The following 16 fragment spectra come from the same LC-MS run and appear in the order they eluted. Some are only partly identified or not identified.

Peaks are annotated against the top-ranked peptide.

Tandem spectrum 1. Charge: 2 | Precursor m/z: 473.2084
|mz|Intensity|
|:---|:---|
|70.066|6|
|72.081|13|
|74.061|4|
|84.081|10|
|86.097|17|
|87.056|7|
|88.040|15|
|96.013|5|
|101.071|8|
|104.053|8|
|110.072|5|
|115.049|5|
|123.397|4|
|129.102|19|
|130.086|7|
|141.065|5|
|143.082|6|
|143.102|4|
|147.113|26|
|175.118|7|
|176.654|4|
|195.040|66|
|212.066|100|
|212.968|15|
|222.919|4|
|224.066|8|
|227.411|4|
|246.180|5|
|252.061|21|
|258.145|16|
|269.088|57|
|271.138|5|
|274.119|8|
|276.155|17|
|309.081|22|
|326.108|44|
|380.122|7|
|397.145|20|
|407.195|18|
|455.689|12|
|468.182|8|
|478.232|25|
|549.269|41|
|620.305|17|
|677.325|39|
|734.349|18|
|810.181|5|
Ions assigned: 84.08 (imm. K-NH3); 87.06 (a1); 104.05 (imm. M); 115.05 (internal GG); 129.10 (y1-H2O); 130.09 (y1-NH3); 143.08 (internal AA); 147.11 (y1); 195.04 (b2-NH3); 212.07 (b2); 252.06 (b3-NH3); 258.15 (y2-H2O); 269.09 (b3); 271.14 (internal GAAA); 274.12 (internal AAM); 276.16 (y2); 309.08 (b4-NH3); 326.11 (b4); 380.12 (b5-NH3); 397.15 (b5); 407.20 (y3); 468.18 (b6); 478.23 (y4); 549.27 (y5); 620.31 (y6); 677.33 (y7); 734.35 (y8)
Best hit: NN(-17.03)GGAAAMEK
Posterior probability: 0.40
Alternatives: N(-17.03)NGGAAAMEK [0.35]; none of these [0.25]
These differ only in where the modification sits.

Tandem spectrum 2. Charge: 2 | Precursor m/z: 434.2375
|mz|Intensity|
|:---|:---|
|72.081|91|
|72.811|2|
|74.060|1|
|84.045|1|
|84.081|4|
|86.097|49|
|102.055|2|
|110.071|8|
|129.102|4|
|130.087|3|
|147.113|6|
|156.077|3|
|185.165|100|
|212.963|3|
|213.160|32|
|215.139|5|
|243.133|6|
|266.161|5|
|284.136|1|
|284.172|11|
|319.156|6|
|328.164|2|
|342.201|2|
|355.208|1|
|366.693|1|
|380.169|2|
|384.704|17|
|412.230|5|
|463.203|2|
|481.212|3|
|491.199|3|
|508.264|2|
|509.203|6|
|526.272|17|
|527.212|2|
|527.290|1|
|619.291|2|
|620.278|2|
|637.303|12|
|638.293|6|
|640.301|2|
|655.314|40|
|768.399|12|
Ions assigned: 72.08 (imm. V); 84.05 (imm. E-H2O); 84.08 (imm. K-NH3); 86.10 (imm. L/I); 102.06 (imm. E); 110.07 (imm. H); 129.10 (y1-H2O); 130.09 (y1-NH3); 147.11 (y1); 185.17 (a2); 213.16 (b2); 215.14 (internal LE-CO); 243.13 (internal LE); 266.16 (y2-H2O); 284.17 (y2); 319.16 (y6-H2O++); 328.16 (y6++); 342.20 (b3); 355.21 (y3); 380.17 (internal NGAH); 384.70 (y7++); 412.23 (y4); 526.27 (y5); 637.30 (y6-H2O); 638.29 (y6-NH3); 655.31 (y6); 768.40 (y7)
Best hit: VLENGAHK
Posterior probability: 0.99
Stretches of unproven order: none

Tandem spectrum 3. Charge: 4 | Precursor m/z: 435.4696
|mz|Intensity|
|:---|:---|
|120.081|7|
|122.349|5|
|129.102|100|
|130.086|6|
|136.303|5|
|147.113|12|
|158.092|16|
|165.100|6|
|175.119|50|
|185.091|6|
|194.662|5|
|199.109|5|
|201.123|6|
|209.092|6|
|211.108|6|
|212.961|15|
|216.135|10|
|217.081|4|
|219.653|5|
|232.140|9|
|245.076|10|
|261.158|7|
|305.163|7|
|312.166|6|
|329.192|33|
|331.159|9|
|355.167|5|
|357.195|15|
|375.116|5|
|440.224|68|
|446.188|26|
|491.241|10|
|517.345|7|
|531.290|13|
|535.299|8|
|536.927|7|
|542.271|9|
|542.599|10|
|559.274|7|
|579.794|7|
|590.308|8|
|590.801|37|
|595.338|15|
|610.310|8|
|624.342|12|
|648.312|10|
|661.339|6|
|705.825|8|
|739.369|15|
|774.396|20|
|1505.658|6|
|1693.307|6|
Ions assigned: 158.09 (y1-NH3); 165.10 (y3++); 175.12 (y1); 185.09 (internal PS); 201.12 (b2); 209.09 (internal Q(-17.03)P); 216.14 (internal SK); 217.08 (internal SE); 232.14 (y2); 312.17 (y3-NH3); 329.19 (y3); 331.16 (internal SKD); 440.22 (y4); 446.19 (internal SKDD); 542.27 (y10++); 542.60 (y15+++); 559.27 (b5); 590.80 (y11++); 624.34 (y6); 648.31 (y12++); 705.83 (y13++); 739.37 (y7)
Best hit: ISKDDPSEKDALQ(-17.03)PGR
Posterior probability: 0.75
Alternatives: none of these [0.25]

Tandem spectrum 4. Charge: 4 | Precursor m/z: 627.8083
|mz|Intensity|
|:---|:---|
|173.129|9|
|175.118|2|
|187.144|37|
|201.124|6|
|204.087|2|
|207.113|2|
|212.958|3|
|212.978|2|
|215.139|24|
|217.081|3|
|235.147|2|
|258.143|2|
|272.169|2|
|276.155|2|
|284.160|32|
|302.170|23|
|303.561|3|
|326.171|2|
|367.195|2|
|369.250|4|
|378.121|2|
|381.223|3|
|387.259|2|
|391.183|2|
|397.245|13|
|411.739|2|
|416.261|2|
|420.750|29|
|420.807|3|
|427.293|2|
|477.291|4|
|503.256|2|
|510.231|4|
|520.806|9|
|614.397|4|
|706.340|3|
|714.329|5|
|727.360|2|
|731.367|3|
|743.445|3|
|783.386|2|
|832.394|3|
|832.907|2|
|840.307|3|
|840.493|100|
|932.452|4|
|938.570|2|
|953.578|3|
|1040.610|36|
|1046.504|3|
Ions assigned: 173.13 (a2); 201.12 (b2); 258.14 (y2-H2O); 276.16 (y2); 391.18 (y3); 714.33 (b7-NH3); 832.39 (y14++); 932.45 (y16++); 1046.50 (b10)
Best hit: ISNTDISISDHTALAQFC(+71.04)KDEK as its M+1 isotope
Posterior probability: 0.90
Stretches of unproven order: I1-S2, N3-I6, S7-I8, S9-D10, H11-K19, E21-K22

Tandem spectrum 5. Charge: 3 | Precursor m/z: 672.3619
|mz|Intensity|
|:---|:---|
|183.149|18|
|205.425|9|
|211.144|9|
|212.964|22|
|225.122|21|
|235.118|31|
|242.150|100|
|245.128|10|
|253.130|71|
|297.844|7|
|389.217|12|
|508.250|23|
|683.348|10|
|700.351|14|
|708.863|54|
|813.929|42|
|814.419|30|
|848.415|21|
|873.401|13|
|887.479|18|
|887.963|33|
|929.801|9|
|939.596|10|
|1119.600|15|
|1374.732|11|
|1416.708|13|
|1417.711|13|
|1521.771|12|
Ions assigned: 183.15 (internal PL-CO); 211.14 (internal PL); 225.12 (b2-NH3); 235.12 (y2-H2O); 242.15 (b2); 245.13 (internal FP); 253.13 (y2); 389.22 (b3); 508.25 (y5); 700.35 (y13-NH3++); 708.86 (y13++); 813.93 (y15++); 1416.71 (y13); 1417.71 (y13 iso1)
Best hit: LQFPLPTSQRPLEPGTPH
Posterior probability: 0.90
Stretches of unproven order: L1-Q2, P4-L5, P6-E13, P14-T16, P17-H18

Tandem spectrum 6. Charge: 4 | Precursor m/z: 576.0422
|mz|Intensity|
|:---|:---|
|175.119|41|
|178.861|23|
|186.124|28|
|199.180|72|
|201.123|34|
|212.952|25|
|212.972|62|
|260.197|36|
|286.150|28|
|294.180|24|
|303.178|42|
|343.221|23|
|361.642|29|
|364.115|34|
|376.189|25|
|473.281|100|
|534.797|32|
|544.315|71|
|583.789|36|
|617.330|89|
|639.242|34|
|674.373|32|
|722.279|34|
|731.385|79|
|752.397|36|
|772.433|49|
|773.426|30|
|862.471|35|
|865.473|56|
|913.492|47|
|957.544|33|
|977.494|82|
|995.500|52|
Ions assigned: 175.12 (y1); 186.12 (internal GK); 201.12 (internal TV); 286.15 (y2-NH3); 303.18 (y2); 364.12 (b3); 473.28 (y4); 544.32 (y5); 617.33 (y11++); 639.24 (b5); 722.28 (b6-H2O); 731.39 (y13++); 772.43 (y7); 957.54 (y9)
Best hit: TDM(+15.99)FQTVDLFEGKDLAAVQR as its M+1 isotope
Posterior probability: 0.90
Stretches of unproven order: T1-M3, F4-Q5, T6-V7, D8-L9, F10-E11, G12-K13, D14-L15, A17-V18

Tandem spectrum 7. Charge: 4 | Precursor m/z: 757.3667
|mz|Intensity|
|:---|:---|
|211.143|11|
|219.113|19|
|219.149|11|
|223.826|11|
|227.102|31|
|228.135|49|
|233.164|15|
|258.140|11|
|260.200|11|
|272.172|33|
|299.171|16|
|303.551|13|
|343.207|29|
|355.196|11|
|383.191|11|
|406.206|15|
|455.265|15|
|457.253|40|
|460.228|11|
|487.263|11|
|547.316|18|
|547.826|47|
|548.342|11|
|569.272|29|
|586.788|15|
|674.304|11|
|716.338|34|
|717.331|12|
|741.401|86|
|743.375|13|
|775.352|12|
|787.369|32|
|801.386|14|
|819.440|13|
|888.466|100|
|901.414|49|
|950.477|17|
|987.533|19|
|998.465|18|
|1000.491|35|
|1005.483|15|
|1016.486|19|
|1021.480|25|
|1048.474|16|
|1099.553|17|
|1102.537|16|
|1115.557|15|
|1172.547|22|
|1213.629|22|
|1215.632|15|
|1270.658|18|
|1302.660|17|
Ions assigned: 227.10 (internal PE); 228.14 (b2); 272.17 (y2); 299.17 (internal LNA); 343.21 (y3); 383.19 (internal GPEV); 455.27 (b4); 457.25 (y4); 569.27 (b5-NH3); 741.40 (y7); 801.39 (b7); 888.47 (y8); 987.53 (y9); 998.47 (b10-H2O); 1005.48 (y19++); 1016.49 (b10); 1099.55 (y10-NH3); 1115.56 (b11); 1213.63 (y11); 1270.66 (y12)
Best hit: VQINMSQGSAVFDFSGSGPEVFGNLNAPR as its M+1 isotope
Posterior probability: 0.90
Stretches of unproven order: V1-Q2, I3-N4, M5-Q7, G8-A10, F12-S17, P19-E20, G23-L25, P28-R29

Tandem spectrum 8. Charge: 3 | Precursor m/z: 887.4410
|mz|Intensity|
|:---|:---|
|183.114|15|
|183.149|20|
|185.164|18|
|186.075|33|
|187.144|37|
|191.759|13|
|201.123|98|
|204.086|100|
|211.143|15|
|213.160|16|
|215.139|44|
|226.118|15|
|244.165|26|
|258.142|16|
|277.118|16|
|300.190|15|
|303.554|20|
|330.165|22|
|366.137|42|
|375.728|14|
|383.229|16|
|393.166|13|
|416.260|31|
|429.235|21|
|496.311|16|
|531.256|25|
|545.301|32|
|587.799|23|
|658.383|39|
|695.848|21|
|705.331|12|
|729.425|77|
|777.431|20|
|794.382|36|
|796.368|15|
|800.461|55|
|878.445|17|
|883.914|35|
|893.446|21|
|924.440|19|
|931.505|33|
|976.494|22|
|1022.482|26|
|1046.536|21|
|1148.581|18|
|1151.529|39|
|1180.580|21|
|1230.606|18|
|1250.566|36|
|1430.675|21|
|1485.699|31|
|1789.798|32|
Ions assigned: 187.14 (a2); 215.14 (b2); 531.26 (b10++); 587.80 (b11++); 695.85 (b13-H2O++); 794.38 (y6); 796.37 (b7); 893.45 (y7); 924.44 (b9); 1022.48 (y8); 1151.53 (y9)
Best hit: TLLHDTDAGHLSFVEEVFENQTR as its M+2 isotope
Posterior probability: 0.90
Stretches of unproven order: T1-L2, L3-D7, A8-G9, S12-V14, F18-R23

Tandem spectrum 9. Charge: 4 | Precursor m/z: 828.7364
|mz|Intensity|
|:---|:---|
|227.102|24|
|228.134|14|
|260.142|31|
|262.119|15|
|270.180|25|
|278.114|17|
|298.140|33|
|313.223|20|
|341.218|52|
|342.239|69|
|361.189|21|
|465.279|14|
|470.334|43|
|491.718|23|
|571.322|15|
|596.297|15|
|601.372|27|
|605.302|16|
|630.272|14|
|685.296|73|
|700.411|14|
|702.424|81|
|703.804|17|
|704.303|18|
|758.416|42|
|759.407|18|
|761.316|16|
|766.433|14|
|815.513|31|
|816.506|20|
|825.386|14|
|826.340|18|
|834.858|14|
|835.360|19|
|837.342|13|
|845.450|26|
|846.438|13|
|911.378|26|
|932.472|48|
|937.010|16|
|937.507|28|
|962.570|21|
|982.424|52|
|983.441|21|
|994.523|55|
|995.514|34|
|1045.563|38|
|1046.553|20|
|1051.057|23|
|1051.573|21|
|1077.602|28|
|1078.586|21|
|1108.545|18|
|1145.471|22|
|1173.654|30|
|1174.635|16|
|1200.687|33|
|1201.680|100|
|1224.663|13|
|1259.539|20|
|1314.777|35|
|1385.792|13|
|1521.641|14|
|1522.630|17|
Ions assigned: none
Best hit: unassigned

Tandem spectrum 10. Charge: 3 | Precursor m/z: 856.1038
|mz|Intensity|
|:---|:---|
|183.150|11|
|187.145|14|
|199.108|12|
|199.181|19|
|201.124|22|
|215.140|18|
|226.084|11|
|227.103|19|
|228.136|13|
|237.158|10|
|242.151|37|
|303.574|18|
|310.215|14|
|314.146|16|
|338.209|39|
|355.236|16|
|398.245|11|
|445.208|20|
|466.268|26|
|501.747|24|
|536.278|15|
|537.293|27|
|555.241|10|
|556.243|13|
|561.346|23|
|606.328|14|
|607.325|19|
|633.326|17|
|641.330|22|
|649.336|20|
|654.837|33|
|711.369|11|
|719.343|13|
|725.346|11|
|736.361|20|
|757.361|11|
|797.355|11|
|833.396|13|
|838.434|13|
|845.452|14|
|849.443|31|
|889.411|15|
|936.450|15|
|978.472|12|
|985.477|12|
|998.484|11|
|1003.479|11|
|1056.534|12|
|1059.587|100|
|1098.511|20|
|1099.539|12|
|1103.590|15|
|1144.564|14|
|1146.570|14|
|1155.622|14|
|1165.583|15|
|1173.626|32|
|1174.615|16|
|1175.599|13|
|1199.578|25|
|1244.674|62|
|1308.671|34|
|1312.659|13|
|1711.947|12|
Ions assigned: 226.08 (b2-H2O); 561.35 (y5); 654.84 (y11++); 711.37 (y12++); 889.41 (b7); 985.48 (b8-NH3); 1144.56 (b10); 1244.67 (y11-CH4SO); 1308.67 (y11)
Best hit: QDIFQEQLAAIPEFM(+15.99)NLGPLFK as its M+1 isotope
Posterior probability: 0.45
Alternatives: none of these [0.55]

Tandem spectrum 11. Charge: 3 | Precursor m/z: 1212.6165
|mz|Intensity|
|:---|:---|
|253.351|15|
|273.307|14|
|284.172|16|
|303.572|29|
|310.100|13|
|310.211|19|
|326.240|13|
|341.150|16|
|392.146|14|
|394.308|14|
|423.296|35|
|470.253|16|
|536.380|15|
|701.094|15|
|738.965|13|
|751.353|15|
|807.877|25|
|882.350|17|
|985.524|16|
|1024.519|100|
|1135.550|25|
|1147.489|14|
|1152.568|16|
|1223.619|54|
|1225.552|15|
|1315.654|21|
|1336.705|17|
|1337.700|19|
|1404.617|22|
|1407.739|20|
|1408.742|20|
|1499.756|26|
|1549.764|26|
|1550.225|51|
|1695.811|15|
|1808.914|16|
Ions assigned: 284.17 (y2); 326.24 (b3); 423.30 (b4); 470.25 (y3); 536.38 (b5); 1024.52 (y8); 1135.55 (y9-NH3); 1152.57 (y9); 1223.62 (y10); 1336.71 (y11); 1337.70 (y11 iso1); 1407.74 (y12); 1408.74 (y12 iso1); 1550.23 (y27++)
Best hit: VLLPIPDQ(+0.98)EGPEEFYVLSEAALAQPQSLEWHK as its M+1 isotope
Posterior probability: 0.75
Alternatives: VLLPIPDQEGPEEFYVLSEAALAQPQSLEWHK as its M+2 isotope [0.10]; none of these [0.15]
Either deamidation, or the instrument picked a heavier isotope.

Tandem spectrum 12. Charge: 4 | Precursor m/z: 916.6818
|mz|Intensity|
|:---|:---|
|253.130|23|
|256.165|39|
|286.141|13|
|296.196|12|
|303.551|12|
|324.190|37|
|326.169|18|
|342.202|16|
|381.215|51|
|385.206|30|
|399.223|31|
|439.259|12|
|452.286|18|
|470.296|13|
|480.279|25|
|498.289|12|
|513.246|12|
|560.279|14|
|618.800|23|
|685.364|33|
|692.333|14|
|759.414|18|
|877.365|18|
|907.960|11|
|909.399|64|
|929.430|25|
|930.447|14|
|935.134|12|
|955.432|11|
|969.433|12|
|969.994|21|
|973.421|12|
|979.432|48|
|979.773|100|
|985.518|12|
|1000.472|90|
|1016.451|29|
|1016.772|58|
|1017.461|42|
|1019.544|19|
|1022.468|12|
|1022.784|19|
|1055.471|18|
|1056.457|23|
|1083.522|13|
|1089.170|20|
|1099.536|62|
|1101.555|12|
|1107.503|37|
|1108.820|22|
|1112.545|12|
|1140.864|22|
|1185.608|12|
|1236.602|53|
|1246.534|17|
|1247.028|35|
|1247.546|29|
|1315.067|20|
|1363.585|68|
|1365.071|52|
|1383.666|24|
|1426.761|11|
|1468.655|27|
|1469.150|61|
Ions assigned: 256.17 (internal VGV); 324.19 (b3-H2O); 326.17 (internal VEP); 342.20 (b3); 381.22 (b4-H2O); 385.21 (internal GVVE); 399.22 (b4); 470.30 (a5); 480.28 (b5-H2O); 498.29 (b5); 560.28 (internal PLPHD); 618.80 (y10++); 685.36 (y5); 692.33 (y11++); 929.43 (y7); 955.43 (b26+++); 1000.47 (y8); 1089.17 (y28+++); 1099.54 (y9); 1236.60 (y10); 1247.55 (y21++); 1383.67 (y11)
Best hit: EIVGVVEPLPHDETYCDPACLFHVAEDYSFIR
Posterior probability: 0.90
Stretches of unproven order: E1-V3, V6-H11, D12-L21, Y28-R32

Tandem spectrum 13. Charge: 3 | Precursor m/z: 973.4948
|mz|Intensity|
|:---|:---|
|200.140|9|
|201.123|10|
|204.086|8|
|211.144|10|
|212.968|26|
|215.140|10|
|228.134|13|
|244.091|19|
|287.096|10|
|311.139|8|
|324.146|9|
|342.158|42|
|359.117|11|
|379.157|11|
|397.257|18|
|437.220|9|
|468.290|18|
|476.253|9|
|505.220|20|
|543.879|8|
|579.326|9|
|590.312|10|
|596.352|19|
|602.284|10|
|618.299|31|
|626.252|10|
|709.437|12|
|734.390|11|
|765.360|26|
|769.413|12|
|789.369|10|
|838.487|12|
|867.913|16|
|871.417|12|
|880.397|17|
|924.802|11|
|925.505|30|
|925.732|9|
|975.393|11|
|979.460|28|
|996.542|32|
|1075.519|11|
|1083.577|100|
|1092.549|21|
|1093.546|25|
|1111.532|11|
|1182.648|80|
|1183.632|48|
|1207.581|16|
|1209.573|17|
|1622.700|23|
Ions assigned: 200.14 (internal NI-CO); 228.13 (internal NI); 244.09 (internal DQ); 287.10 (internal DGN); 311.14 (internal FY); 324.15 (b3-H2O); 342.16 (b3); 359.12 (internal DQD); 397.26 (y3); 468.29 (y4); 505.22 (b4); 579.33 (y5-NH3); 590.31 (a5); 596.35 (y5); 618.30 (b5); 709.44 (y6); 765.36 (b6); 838.49 (y7); 867.91 (b15++); 880.40 (b7); 925.51 (y8); 979.46 (b8); 996.54 (y9); 1083.58 (y10); 1092.55 (b9); 1093.55 (b9 iso1); 1182.65 (y11); 1207.58 (b10)
Best hit: GHFYIFDVLDQDGNIVSASEIQAHLK as its M+2 isotope
Posterior probability: 0.90
Alternatives: GHFYIFDVLDQDGN(+0.98)IVSASEIQAHLK as its M+1 isotope [0.05]
Either deamidation, or the instrument picked a heavier isotope.
Stretches of unproven order: G1-F3, Q11-I15, H24-K26

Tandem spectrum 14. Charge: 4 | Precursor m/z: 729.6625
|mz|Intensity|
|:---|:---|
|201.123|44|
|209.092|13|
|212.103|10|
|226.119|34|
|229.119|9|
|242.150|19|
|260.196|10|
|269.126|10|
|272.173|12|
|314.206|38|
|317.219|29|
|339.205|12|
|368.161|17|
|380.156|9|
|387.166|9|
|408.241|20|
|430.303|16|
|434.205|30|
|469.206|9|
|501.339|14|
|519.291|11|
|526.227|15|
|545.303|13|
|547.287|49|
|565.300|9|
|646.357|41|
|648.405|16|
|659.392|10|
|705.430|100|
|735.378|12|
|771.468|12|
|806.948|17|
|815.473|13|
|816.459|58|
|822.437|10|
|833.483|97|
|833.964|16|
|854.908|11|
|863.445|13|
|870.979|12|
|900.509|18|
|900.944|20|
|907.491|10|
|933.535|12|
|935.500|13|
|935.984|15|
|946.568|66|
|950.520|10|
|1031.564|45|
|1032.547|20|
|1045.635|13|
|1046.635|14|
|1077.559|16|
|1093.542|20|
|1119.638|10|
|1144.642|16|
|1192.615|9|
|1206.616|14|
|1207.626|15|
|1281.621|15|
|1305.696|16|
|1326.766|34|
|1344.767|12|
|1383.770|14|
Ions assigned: 201.12 (internal EV-CO); 209.09 (b2-H2O); 212.10 (internal PN); 226.12 (internal PQ); 229.12 (internal EV); 242.15 (internal QL); 260.20 (y2); 269.13 (internal GPN); 317.22 (y3); 339.21 (internal PQL); 430.30 (y4); 434.21 (b4-H2O); 469.21 (internal PNAGE); 501.34 (y5); 547.29 (b5-H2O); 565.30 (b5); 646.36 (b6-H2O); 648.41 (y6); 705.43 (y7); 806.95 (b15++); 816.46 (b8-H2O); 833.48 (y8); 833.96 (b16-NH3++); 870.98 (b17++); 907.49 (y18-NH3++); 935.50 (b18++); 946.57 (y9); 1032.55 (b20-H2O++); 1045.64 (y10); 1046.64 (y10 iso1); 1207.63 (b23++); 1326.77 (b12-H2O); 1344.77 (b12); 1383.77 (b13-H2O)
Best hit: EPPQLVLGLHFLGPNAGEVIQGFALGIK as its M+1 isotope
Posterior probability: 0.90
Stretches of unproven order: E1-L5, V6-L12, G13-N15, A16-G17, I27-K28

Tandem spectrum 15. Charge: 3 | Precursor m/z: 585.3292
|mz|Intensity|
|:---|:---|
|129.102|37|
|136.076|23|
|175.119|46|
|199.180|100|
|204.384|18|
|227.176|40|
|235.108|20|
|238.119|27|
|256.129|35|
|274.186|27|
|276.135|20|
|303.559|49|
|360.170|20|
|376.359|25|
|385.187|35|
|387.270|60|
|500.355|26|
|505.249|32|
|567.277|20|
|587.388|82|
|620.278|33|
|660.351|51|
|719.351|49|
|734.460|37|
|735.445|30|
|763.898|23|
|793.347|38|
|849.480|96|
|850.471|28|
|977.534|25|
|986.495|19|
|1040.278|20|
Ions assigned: 175.12 (y1); 199.18 (a2); 227.18 (b2); 235.11 (internal FS); 238.12 (internal PGT-H2O); 256.13 (internal PGT); 274.19 (y2); 276.14 (internal FQ); 387.27 (y3); 500.36 (y4); 587.39 (y5); 734.46 (y6); 763.90 (y13++); 849.48 (y7); 977.53 (y8)
Best hit: LLPGTFFQDFSLLVR as its M+1 isotope
Posterior probability: 0.99
Stretches of unproven order: P3-F7

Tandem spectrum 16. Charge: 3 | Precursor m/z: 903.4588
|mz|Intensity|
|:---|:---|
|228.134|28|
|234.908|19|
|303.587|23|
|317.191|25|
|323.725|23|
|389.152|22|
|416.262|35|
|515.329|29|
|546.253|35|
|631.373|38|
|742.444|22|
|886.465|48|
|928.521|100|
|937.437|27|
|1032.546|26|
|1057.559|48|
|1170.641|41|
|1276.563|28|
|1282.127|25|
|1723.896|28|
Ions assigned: 228.13 (internal NI); 317.19 (y3); 416.26 (y4); 515.33 (y5); 546.25 (b5-H2O); 742.44 (y7); 928.52 (y9); 1057.56 (y10); 1170.64 (y11)
Best hit: TFDSLIQDALDGLM(+15.99)LEGENIVVAAR as its M+2 isotope
Posterior probability: 0.80
Alternatives: TFDSLIQ(+0.98)DALDGLM(+15.99)LEGENIVVAAR as its M+1 isotope [0.05]
Either deamidation, or the instrument picked a heavier isotope.

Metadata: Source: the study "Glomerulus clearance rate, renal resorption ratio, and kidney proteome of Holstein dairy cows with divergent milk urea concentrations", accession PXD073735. The sample was obtained from Bos taurus. Kidney cortex and medulla powder was lysed, separated by SDS-PAGE, and each lane cut into 10 slices for in-gel trypsin digestion. Peptides were run on EASY-nLC 1200 C18 nanoLC with a Q Exactive HF Orbitrap; slice data merged per animal. Sample conditions: strain: German Holstein; material: kidney cortex and medulla; medium: total mixed ration, 15% crude protein. Proteolytic enzyme: trypsin. The spectra were recorded on Q Exactive HF.